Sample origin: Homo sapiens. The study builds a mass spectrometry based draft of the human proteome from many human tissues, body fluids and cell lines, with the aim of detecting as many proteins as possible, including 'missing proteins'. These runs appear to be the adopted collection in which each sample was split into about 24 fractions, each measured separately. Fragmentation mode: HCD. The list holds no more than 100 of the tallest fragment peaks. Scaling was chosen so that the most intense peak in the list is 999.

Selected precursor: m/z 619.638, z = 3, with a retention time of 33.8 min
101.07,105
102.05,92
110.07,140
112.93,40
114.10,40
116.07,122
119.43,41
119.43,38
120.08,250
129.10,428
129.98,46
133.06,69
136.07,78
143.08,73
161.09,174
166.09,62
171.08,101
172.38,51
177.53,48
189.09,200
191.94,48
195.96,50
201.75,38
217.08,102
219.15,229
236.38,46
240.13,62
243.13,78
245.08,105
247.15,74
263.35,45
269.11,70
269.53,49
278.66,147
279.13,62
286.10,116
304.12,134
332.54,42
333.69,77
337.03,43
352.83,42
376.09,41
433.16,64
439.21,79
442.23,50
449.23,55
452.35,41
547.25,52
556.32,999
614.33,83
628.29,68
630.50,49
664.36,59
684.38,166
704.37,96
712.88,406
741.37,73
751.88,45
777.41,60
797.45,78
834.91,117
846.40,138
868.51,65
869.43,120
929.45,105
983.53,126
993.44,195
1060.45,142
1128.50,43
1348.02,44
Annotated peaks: {"556.32": "y5", "278.66": "y5^2", "684.38": "y6", "797.45": "y7", "868.51": "y8", "983.53": "y9", "664.36": "y12^2", "712.88": "y13^2", "777.41": "y14^2", "834.91": "y15^2", "189.09": "b2", "304.12": "b3", "433.16": "b4", "1060.45": "b10", "704.37": "y13-NH3^2", "171.08": "b2-H2O", "286.10": "b3-H2O", "161.09": "a2", "217.08": "int(TD)", "245.08": "int(DE)", "442.23": "int(PSEK)", "101.07": "Imm-Q", "102.05": "Imm-E"}
Best hit: STDEPSEKDALQPGRNL
Conf.: very high
Not ruled out: none close
Calculated monoisotopic mass: 1855.8912 Da | Explained intensity: 49% | Backbone bonds with an ion: 9 of 16 | Source protein: Fructose-1,6-bisphosphatase 1 (FBP1, P09467) | Position in protein: 144-160 | Organism: Homo sapiens | Measured neutral mass: 1855.892 Da